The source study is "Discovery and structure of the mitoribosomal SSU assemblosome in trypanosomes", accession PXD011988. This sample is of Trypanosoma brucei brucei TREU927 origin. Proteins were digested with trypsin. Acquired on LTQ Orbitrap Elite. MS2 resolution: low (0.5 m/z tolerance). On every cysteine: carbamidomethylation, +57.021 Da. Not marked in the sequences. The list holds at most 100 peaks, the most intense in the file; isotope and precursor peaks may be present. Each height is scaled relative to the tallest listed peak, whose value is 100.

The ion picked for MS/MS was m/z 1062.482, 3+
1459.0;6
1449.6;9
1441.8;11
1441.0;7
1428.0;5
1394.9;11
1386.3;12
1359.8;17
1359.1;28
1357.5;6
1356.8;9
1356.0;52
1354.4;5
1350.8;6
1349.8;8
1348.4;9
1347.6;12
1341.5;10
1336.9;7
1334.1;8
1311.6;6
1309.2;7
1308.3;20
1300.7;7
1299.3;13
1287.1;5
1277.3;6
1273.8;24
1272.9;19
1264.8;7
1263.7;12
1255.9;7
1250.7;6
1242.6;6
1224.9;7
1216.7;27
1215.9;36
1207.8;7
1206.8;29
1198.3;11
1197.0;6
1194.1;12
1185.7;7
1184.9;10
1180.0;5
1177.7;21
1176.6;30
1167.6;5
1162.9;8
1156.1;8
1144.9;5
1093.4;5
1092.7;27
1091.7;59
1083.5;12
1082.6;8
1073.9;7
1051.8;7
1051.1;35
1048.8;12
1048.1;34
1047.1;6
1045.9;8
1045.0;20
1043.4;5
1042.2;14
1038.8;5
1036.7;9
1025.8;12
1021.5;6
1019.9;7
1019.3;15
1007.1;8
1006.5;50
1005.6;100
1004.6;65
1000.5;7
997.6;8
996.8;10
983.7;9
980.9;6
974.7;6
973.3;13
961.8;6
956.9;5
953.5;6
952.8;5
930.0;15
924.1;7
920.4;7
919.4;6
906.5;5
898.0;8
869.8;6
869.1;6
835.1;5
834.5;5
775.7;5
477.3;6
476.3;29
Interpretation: LGVEATANPTTATNATGQTGDGDGATALDVAMR + a calcium ion in place of two protons (+37.947 Da) (site open) - low
Fragment ions:
b21++	1005.6
y10	1004.6
b23++	1091.7
b29++	1356.0
y25++	1215.9
y12	1176.6
y4	476.3
y28++	1359.1
y12 M+1	1177.7
y27++	1308.3
y26++	1272.9
y27-H2O++	1299.3
y26-H2O++	1263.7
b14	1341.5
y28-H2O++	1349.8
b23-H2O++	1082.6
y13-H2O	1311.6
y4 M+1	477.3